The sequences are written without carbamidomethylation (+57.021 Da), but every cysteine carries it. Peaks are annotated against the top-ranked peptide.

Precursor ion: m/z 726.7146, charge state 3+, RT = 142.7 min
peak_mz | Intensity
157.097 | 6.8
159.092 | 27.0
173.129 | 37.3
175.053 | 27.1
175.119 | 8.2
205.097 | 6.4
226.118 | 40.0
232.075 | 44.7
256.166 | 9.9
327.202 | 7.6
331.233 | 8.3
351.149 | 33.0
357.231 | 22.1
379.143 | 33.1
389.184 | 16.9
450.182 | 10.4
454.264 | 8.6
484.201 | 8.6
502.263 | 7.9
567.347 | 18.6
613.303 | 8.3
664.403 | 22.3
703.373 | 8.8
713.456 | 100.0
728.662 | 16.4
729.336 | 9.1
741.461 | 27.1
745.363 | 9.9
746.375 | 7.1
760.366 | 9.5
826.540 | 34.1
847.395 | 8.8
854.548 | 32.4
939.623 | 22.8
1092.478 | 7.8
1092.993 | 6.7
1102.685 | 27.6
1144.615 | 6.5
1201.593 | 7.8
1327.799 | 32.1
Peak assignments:
mz,ion
175.053,b1+
205.097,internal GF
226.118,internal PQ
232.075,b2+
256.166,internal AIA
331.233,y3+
351.149,a3+
357.231,y7++
379.143,b3+
389.184,internal PQY
450.182,b4+
454.264,internal PTAIA
502.263,internal PQYI
567.347,internal PTAIAI
664.403,y12++
713.456,y7+
826.540,y8+
939.623,y9+
1102.685,y10+
1327.799,y12+
Peptide: [Carbamyl]-MGFAGNTEPQYILPTAIAIK (fairly high, 90%)
Chemical formula: C99H156N24O29S | Monoisotopic mass: 2177.1191 Da | Precursor mass error: +1.3 ppm | Matched intensity: 67% | Cleavages seen: 10 of 19 | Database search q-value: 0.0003 | Residues the ladder does not order: G5-E8, P9-Q10, P14-I17, A18-K20

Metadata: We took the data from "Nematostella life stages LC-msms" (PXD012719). Sample source (organism): Nematostella vectensis. Digestion of the proteins employed trypsin. MS2 spectra: HCD, acquired on Q Exactive.